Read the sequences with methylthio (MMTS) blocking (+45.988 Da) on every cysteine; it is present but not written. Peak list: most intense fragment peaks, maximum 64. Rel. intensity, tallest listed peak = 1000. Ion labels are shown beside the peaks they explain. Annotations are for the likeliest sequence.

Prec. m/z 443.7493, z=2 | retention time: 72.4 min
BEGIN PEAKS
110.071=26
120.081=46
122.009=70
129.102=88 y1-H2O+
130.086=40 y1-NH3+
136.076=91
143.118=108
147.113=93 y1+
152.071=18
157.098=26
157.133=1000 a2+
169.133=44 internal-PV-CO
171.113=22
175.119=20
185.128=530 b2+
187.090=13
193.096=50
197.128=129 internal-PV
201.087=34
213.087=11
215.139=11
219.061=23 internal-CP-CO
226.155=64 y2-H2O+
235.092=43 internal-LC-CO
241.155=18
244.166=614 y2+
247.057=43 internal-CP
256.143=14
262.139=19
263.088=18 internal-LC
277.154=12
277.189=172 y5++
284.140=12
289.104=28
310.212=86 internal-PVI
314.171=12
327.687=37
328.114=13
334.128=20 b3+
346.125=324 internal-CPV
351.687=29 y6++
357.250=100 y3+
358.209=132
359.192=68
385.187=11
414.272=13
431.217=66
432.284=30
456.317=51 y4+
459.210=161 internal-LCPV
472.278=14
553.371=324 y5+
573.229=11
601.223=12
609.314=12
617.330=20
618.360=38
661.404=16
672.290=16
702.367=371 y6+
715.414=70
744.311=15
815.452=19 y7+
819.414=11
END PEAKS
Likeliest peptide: ALCPVIPK
Chance of being right: 99%
Close rivals: none
PTMs: only the fixed ones; Monoisotopic mass: 885.4816 Da; Precursor error: +2.7 ppm; Explained intensity: 78%; Bond coverage: 7 of 7; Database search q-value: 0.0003; Species: Rattus norvegicus; Residues whose order the peaks leave open: none

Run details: Biological source: Rattus norvegicus. Sample details: strain: BXH6 recombinant inbred; material: liver; genotype: wild type. Cleavage enzyme: trypsin. Instrument used: Orbitrap Exploris 480. Fragmentation used: HCD.